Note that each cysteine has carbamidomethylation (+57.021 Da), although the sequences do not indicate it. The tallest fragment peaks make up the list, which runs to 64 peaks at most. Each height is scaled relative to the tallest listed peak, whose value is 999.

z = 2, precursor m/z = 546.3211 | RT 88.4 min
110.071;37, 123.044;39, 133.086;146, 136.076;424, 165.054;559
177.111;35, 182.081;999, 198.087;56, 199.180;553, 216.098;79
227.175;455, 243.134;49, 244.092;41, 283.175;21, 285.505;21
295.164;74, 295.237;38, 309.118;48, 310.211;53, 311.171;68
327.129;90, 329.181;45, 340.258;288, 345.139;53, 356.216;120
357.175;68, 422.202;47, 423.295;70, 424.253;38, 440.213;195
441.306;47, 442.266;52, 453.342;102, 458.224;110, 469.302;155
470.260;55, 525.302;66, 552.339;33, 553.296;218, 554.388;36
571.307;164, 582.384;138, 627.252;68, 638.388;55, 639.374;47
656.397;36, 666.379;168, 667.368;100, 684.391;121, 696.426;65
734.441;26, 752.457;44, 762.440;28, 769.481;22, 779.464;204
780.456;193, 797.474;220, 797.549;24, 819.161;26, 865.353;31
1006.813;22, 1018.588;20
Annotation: 182.081 y1 +Y | 295.164 y2 +I | 227.175 b2 +LI | 340.258 b3 +I | 453.342 b4 +L | 582.384 b5 +E | 696.426 b6 +N | 797.474 b7 +T | 779.464 b7-18 | 199.180 a2 | 554.388 a5 | 769.481 a7 | 198.087 NT-18 internal | 216.098 NT internal | 243.134 LE internal | 244.092 EN internal | 311.171 NTI-18 internal | 327.129 ENT-18 internal | 329.181 NTI internal | 345.139 ENT internal | 356.216 ILE internal | 357.175 LEN internal | 458.224 LENT internal | 469.302 IILE internal | 470.260 ILEN internal | 136.076 imm. Y
Candidate: LIILENTIY (99%)
Modifications: none | Theoretical neutral mass: 1090.6274 Da | Precursor mass error: +0.2 ppm | Explained intensity: 61% | Bond coverage: 7 of 8 | Protein: Methylcrotonoyl-CoA carboxylase subunit alpha, mitochondrial (MCCC1, Q96RQ3) | Taxon: Homo sapiens | Precursor neutral mass: 1090.628 Da | Order not fixed by the main ion series: none

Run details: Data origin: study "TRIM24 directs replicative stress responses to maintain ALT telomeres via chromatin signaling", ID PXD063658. This one is from Homo sapiens. Experimental condition: material: cells; extract: streptavidin pull-down of biotinylated proteins. The protein sample was treated with trypsin for digestion. Measured on Orbitrap Fusion Lumos (HCD).